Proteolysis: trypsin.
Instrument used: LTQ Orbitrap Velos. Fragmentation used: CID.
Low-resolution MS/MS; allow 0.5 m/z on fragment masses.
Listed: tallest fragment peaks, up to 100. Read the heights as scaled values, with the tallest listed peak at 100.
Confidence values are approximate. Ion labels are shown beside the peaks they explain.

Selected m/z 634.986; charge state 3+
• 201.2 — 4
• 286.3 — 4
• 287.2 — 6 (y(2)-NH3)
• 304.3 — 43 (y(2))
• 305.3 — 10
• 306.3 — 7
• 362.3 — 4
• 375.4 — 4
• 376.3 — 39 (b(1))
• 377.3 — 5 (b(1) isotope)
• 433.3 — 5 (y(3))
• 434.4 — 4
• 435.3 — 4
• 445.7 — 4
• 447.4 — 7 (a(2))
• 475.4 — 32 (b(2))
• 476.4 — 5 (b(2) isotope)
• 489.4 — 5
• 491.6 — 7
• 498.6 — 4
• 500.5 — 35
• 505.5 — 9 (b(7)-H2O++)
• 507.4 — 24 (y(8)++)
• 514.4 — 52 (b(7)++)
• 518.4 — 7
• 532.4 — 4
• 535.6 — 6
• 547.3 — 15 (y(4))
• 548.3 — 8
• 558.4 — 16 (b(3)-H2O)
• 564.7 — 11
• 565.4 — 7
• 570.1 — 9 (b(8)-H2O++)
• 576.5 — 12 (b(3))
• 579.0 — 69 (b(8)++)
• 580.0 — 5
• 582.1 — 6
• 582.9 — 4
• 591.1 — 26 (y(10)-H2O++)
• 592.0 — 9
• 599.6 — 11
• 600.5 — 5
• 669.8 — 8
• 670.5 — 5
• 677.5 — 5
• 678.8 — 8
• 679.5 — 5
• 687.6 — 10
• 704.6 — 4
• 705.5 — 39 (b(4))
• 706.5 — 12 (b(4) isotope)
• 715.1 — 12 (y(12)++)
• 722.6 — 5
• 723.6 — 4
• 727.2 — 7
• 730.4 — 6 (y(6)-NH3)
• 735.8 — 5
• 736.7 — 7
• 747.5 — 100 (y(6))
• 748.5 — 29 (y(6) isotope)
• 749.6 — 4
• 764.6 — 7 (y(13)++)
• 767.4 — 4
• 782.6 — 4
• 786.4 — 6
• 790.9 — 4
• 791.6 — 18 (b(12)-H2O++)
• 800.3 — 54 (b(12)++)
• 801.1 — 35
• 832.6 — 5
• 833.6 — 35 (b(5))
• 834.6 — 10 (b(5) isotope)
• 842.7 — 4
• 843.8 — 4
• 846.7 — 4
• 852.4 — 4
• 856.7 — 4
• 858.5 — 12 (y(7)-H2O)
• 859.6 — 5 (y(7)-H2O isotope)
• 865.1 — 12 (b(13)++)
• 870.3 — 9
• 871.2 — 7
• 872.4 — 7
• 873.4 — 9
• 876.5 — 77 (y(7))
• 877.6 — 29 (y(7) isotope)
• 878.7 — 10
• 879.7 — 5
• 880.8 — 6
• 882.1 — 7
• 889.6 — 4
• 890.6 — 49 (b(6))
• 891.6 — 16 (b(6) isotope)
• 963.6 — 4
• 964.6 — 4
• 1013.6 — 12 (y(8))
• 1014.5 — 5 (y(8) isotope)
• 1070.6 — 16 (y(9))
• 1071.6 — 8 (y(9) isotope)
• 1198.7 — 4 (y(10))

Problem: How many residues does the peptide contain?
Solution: 14 residues long.

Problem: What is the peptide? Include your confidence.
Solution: (+304.21)-AVTEQGHELSNEER (confidence 0.99)

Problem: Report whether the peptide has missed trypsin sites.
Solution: It has none.

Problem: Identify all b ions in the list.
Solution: b1, b2, b3, b4, b5, b6, b7, b8, b12 and b13.

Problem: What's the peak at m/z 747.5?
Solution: At m/z 747.5 the ion is y(6), which denotes the last 6 residues (LSNEER), charge 1+.

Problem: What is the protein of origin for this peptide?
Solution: 14-3-3 protein beta/alpha (Ywhab, P35213, Rattus norvegicus), residues 30 to 43.